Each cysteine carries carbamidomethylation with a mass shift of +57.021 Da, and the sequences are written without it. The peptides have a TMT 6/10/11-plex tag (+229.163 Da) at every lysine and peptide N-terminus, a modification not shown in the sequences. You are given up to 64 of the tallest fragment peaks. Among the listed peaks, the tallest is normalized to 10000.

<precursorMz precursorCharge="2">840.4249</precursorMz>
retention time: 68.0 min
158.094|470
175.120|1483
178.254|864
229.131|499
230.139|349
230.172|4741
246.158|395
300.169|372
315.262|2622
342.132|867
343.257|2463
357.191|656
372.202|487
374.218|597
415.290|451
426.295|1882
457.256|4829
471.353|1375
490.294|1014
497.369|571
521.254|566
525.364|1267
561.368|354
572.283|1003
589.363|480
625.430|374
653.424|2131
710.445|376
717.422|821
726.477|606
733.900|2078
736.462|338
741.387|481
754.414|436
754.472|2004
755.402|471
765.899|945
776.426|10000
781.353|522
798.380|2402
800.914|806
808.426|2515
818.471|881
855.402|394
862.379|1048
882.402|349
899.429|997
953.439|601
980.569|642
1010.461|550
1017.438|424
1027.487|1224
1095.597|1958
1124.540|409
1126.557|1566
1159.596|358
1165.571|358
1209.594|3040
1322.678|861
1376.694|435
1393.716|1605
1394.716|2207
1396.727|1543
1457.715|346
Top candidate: LM[Oxidation]VQTPEDM[Oxidation]QAR [near certain]
Chemical formula: C66[13C]4H119N18[15N]O24S2; Theoretical neutral mass: 1678.8221 Da; Error: +7.8 ppm; Matched intensity: 55%; Bonds covered: 9 of 11; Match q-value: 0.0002; Taxon: Desulfitobacterium hafniense; Neutral mass: 1678.835 Da; Stretches of unproven order: P6-D8
Assigned peaks:
y4-CH4SO	457.256
intact tag	230.172
a1	315.262
p-CH4SO 2+	808.426
b1	343.257
y7-CH4SO	798.380
b4-CH4SO	653.424
b5-CH4SO	754.472
b8-CH4SO	1095.597
b2-CH4SO	426.295
y10-CH4SO	1126.557
y1	175.120
b3-CH4SO	525.364
y9-CH4SO	1027.487
y7	862.379
b2	490.294
y5-CH4SO	572.283
y8-CH4SO	899.429
b5	818.471
b4	717.422
y3-NH3	357.191
b7-CH4SO	980.569
y3	374.218
y4	521.254
y2-NH3	229.131
b3	589.363
y1-NH3	158.094
y2	246.158
b8	1159.596
a3	561.368

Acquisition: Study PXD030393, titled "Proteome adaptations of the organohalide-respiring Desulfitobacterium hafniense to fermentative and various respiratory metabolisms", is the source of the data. The sample was obtained from Desulfitobacterium hafniense DCB-2. Experimental condition: strain: DCB-2; material: cells; extract: OFF-Gel peptide fraction; fraction: 01. The peptides result from digestion with trypsin. MS/MS on Orbitrap Fusion Lumos, fragmentation by HCD.